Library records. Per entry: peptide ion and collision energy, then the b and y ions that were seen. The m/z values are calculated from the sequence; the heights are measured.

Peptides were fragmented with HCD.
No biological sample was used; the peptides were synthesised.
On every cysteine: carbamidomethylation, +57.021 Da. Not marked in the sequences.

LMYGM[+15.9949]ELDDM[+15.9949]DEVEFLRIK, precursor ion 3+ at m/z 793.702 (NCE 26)
147.113,4 "y1";
245.132,23 "b2";
408.195,7 "b3";
416.298,3 "y3";
452.784,4 "y7(2+)";
517.306,3 "y8(2+)";
529.382,3 "y4";
648.337,3 "y10(2+)";
676.450,6 "y5";
705.850,7 "y11(2+)";
763.364,15 "y12(2+)";
805.493,9 "y6";
819.906,17 "y13(2+)";
884.427,25 "y14(2+)";
904.561,3 "y7";
957.945,10 "y15(2+)";
986.456,64 "y16(2+)";
1033.604,5 "y8";
1067.987,100 "y17(2+)";
1133.507,15 "y18(2+)";
1295.666,4 "y10"

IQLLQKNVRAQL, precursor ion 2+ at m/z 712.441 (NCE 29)
242.150,100 "b2";
355.234,73 "b3";
468.318,13 "b4";
487.299,13 "y4";
535.327,13 "y9(2+)";
547.346,7 "b9(2+)";
586.367,13 "y5";
591.870,60 "y10(2+)";
646.893,33 "b11(2+)";
655.899,53 "y11(2+)";
700.410,47 "y6";
828.505,47 "y7";
956.564,67 "y8";
1069.648,47 "y9";
1182.732,47 "y10"

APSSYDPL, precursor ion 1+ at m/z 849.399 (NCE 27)
169.097,6 "b2";
229.155,21 "y2";
256.129,7 "b3";
343.161,7 "b4";
344.182,8 "y3";
506.225,10 "b5";
621.251,100 "b6";
718.304,1 "b7";
778.362,6 "y7"

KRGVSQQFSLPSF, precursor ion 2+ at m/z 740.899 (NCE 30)
166.086,3 "y1";
253.118,17 "y2";
285.203,1 "b2";
350.171,100 "y3";
392.725,2 "b7(2+)";
441.293,1 "b4";
463.255,6 "y4";
466.259,4 "b8(2+)";
509.775,10 "b9(2+)";
566.317,13 "b10(2+)";
614.844,4 "b11(2+)";
656.384,3 "b6";
658.359,5 "b12(2+)";
784.442,6 "b7";
931.511,7 "b8";
1018.543,8 "b9";
1131.627,58 "b10"